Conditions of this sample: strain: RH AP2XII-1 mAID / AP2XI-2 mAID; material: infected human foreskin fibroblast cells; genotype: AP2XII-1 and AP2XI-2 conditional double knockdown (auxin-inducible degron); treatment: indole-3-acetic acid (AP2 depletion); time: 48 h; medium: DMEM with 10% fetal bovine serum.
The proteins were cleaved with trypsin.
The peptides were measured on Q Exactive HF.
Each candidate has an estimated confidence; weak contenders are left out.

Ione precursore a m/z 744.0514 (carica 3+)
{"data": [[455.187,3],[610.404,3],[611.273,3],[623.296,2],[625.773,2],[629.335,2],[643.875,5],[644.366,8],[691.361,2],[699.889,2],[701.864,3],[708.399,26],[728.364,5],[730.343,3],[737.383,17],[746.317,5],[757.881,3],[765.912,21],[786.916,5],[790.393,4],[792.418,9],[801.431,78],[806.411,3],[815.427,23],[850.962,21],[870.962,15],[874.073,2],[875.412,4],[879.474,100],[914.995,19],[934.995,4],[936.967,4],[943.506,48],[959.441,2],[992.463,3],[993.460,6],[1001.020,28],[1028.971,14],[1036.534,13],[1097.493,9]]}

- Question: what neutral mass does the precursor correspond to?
  Mass (neutral) 2229.132 Da, computed as (m/z − 1.00728) × 3.

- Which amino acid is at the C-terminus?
  K, that is, lysine.

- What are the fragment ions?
  610.404 y5, 643.875 y11++, 708.399 y12++, 765.912 y13++, 801.431 y14++, 850.962 y15++, 879.474 y16++, 914.995 y17++, 943.506 y18++, 1001.020 y19++, 1036.534 y20++, 691.361 y20+++, 699.889 y12-NH3++, 792.418 y14-H2O++, 870.962 y16-NH3++, 934.995 y18-NH3++, 455.187 b6-H2O

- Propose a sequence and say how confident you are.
  GTADGAGVADETHQGPRPPLRK
Chance of being right: 0.99